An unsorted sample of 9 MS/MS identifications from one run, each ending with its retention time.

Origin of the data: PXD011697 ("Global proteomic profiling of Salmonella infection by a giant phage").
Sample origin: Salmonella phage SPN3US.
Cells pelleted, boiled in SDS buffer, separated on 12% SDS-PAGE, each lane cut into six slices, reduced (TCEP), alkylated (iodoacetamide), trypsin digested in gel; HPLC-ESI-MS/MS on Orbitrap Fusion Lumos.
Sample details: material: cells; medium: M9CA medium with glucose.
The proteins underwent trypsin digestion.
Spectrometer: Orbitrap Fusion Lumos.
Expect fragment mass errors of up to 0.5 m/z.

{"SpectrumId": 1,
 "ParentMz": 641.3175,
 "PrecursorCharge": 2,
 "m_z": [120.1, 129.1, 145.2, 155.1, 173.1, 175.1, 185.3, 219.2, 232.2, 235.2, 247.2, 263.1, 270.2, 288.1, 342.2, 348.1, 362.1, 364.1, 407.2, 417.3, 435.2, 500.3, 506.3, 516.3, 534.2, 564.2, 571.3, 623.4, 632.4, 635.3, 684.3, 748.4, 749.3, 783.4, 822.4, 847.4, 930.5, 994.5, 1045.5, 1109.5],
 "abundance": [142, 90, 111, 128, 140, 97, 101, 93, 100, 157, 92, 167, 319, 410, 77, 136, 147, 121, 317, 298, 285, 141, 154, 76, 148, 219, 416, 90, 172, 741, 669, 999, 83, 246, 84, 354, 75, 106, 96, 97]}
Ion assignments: 175.1 (y1) | 232.2 (y2) | 417.3 (y4) | 564.2 (y5) | 635.3 (y6) | 748.4 (y7) | 847.4 (y8) | 994.5 (y9) | 1109.5 (y10) | 173.1 (b2) | 288.1 (b3) | 435.2 (b4) | 534.2 (b5) | 342.2 (y3-H2O) | 155.1 (b2-H2O) | 270.2 (b3-H2O) | 516.3 (b5-H2O) | 145.2 (a2) | 407.2 (a4) | 506.3 (a5) | 632.4 (precursor-H2O^2+) | 120.1 (F immonium) | 749.3 (y7 13C)
Best hit: ATDFVLAM[Oxidation]GQGR
Estimated probability: 0.99
Could also be: none
Eluted at 46.1 min

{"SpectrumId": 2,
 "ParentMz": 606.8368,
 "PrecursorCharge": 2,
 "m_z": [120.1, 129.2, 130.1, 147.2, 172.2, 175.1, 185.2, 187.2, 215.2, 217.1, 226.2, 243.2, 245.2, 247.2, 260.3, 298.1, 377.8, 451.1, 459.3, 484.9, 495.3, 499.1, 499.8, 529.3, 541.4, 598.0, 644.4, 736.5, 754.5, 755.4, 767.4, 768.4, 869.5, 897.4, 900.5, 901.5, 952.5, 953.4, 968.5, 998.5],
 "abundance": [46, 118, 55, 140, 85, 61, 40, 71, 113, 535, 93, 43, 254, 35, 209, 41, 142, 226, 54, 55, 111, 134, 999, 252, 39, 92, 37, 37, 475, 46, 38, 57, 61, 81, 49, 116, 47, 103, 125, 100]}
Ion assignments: 147.2 (y1) | 260.3 (y2) | 529.3 (y5) | 754.5 (y7) | 377.8 (y7^2+) | 869.5 (y8) | 968.5 (y9) | 484.9 (y9^2+) | 541.4 (y10^2+) | 245.2 (b2) | 459.3 (b4) | 953.4 (b9) | 129.2 (y1-H2O) | 243.2 (y2-NH3) | 736.5 (y7-H2O) | 217.1 (a2) | 598.0 (precursor-H2O^2+) | 755.4 (y7 13C)
Best hit: MIVDPKPGDIK
Estimated probability: 0.99
Could also be: none
Eluted at 50.3 min

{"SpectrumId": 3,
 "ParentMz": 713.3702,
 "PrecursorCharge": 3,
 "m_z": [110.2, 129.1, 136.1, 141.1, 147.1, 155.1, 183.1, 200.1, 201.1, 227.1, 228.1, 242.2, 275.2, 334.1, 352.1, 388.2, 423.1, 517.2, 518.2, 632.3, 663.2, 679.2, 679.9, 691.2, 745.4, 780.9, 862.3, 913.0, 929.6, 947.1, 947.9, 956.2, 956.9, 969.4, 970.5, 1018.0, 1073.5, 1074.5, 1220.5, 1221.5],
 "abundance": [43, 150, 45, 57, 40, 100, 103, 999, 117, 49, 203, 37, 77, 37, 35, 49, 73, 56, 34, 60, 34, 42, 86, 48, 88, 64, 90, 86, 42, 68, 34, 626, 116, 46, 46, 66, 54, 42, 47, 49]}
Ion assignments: 147.1 (y1) | 275.2 (y2) | 388.2 (y3) | 517.2 (y4) | 745.4 (y6) | 1073.5 (y9) | 1220.5 (y10) | 679.9 (y11^2+) | 780.9 (y13^2+) | 862.3 (y14^2+) | 913.0 (y15^2+) | 956.2 (y16^2+) | 228.1 (b2) | 947.1 (y16-H2O^2+) | 200.1 (a2) | 129.1 (y1-H2O or y2-H2O^2+) | 136.1 (Y immonium) | 1074.5 (y9 13C)
Best hit: NISTYAMHFTNLLDELKK
Estimated probability: 0.99
Could also be: none
Eluted at 92.0 min

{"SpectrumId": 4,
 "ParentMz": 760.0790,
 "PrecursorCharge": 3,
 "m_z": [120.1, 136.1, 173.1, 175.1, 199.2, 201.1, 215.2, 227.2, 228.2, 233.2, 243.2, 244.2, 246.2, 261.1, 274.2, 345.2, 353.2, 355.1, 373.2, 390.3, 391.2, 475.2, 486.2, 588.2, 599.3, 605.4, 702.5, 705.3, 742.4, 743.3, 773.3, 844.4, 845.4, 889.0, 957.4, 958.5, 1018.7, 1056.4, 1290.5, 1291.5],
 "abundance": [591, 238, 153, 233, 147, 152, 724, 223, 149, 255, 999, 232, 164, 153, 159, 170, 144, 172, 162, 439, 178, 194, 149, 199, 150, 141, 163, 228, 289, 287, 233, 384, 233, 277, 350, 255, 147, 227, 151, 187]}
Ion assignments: 175.1 (y1) | 475.2 (y3) | 588.2 (y4) | 773.3 (y6) | 844.4 (y7) | 957.4 (y8) | 1056.4 (y9) | 1290.5 (y11) | 702.5 (y12^2+) | 1018.7 (y18^2+) | 243.2 (b2) | 390.3 (b3) | 215.2 (a2) | 120.1 (F immonium) | 136.1 (Y immonium) | 845.4 (y7 13C) | 958.5 (y8 13C)
Best hit: LEFLGDSILSFVIANALYHR
Estimated probability: 0.99
Could also be: none
Eluted at 130.9 min

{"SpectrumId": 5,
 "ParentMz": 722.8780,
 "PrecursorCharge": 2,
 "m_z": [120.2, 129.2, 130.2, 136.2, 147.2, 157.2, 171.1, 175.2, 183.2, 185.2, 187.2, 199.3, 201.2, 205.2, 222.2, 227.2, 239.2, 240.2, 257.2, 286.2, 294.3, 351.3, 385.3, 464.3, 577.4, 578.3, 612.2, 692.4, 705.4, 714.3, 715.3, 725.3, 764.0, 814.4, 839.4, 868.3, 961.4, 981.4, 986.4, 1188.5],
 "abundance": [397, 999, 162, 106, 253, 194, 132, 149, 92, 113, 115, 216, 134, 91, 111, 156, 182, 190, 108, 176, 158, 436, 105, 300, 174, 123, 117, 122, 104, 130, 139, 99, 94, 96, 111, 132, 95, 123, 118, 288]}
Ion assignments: 147.2 (y1) | 294.3 (y2) | 351.3 (y3) | 464.3 (y4) | 577.4 (y5) | 692.4 (y6) | 839.4 (y7) | 986.4 (y8) | 1188.5 (y10) | 257.2 (b2) | 868.3 (b7) | 981.4 (b8) | 129.2 (y1-H2O) | 239.2 (b2-H2O) | 240.2 (b2-NH3) | 120.2 (F immonium)
Best hit: KQSDFFDIIGFK
Estimated probability: 0.99
Could also be: none
Eluted at 82.4 min

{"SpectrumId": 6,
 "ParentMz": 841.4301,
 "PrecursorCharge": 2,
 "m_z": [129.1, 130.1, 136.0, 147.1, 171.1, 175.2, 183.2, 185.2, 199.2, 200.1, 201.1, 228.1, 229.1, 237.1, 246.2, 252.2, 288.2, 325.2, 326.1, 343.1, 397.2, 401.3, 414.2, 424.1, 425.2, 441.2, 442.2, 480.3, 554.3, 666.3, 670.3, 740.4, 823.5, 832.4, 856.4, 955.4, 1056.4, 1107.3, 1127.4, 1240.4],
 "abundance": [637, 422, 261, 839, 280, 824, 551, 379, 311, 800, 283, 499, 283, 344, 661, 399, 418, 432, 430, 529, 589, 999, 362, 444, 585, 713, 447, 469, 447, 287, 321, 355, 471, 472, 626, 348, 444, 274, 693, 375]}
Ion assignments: 147.1 (y1) | 441.2 (y3) | 670.3 (y5) | 856.4 (y7) | 955.4 (y8) | 1056.4 (y9) | 1127.4 (y10) | 1240.4 (y11) | 228.1 (b2) | 343.1 (b3) | 129.1 (y1-H2O) | 325.2 (b3-H2O) | 425.2 (b4-NH3) | 200.1 (a2) | 414.2 (a4) | 424.1 (b4-H2O or y3-NH3) | 832.4 (precursor-H2O^2+) | 136.0 (Y immonium)
Best hit: QVDVIATVGETQMYK
Estimated probability: 0.99
Could also be: none
Eluted at 65.6 min

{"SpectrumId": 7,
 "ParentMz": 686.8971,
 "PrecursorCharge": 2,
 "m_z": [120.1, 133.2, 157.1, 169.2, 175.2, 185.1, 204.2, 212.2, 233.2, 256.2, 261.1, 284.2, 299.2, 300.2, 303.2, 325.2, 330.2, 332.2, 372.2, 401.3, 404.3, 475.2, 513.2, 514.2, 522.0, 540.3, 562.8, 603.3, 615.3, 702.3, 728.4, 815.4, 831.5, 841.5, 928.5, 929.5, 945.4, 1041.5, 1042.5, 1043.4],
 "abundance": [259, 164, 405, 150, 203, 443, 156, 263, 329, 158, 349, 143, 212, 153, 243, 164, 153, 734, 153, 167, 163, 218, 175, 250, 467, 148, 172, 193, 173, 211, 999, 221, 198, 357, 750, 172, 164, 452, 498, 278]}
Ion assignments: 404.3 (y4) | 728.4 (y7) | 841.5 (y8) | 928.5 (y9) | 1041.5 (y10) | 185.1 (b2) | 332.2 (b3) | 299.2 (y3-H2O) | 514.2 (b5-H2O) | 157.1 (a2) | 929.5 (y9 13C)
Best hit: AIM[Oxidation]LSLPNLSVAK
Estimated probability: 0.99
Could also be: none
Eluted at 79.3 min

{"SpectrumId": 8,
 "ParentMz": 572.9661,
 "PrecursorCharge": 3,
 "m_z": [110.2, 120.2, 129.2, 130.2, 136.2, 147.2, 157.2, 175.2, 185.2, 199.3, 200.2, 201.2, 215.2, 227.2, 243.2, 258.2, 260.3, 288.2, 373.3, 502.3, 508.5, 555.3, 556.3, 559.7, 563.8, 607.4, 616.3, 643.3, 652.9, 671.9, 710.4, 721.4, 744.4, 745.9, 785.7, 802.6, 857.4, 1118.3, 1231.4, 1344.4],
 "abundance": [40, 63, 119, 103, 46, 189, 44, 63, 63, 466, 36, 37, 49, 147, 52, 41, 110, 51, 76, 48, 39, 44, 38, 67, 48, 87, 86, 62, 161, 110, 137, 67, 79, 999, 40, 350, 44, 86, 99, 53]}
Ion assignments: 147.2 (y1) | 260.3 (y2) | 373.3 (y3) | 502.3 (y4) | 508.5 (y8^2+) | 652.9 (y10^2+) | 710.4 (y11^2+) | 745.9 (y12^2+) | 802.6 (y13^2+) | 227.2 (b2) | 129.2 (y1-H2O) | 243.2 (y2-NH3) | 563.8 (y9-H2O^2+) | 555.3 (b5-H2O) | 199.3 (a2)
Best hit: LLADC[Carbamidomethyl]EERDIELIK
Estimated probability: 0.99
Could also be: none
Eluted at 63.3 min

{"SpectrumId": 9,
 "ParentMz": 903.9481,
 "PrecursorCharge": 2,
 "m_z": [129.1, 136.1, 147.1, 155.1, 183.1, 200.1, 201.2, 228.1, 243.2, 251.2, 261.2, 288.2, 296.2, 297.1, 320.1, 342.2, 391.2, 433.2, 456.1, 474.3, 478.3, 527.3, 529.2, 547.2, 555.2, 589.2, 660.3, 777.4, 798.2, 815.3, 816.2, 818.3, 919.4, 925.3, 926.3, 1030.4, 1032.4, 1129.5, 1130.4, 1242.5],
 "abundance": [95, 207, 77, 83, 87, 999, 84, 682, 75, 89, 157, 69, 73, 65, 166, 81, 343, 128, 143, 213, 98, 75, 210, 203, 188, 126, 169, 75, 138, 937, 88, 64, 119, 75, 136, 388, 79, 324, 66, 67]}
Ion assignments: 147.1 (y1) | 261.2 (y2) | 474.3 (y4) | 589.2 (y5) | 815.3 (y7) | 1030.4 (y9) | 1129.5 (y10) | 228.1 (b2) | 391.2 (b3) | 478.3 (b4) | 777.4 (b7) | 129.1 (y1-H2O) | 243.2 (y2-H2O) | 342.2 (y3-H2O) | 926.3 (y8-NH3) | 547.2 (b5-H2O) | 660.3 (b6-H2O) | 200.1 (a2) | 136.1 (Y immonium) | 816.2 (y7 13C) | 1130.4 (y10 13C)
Best hit: NIYSSIVSQPEDNVNK
Estimated probability: 0.99
Could also be: none
Eluted at 58.6 min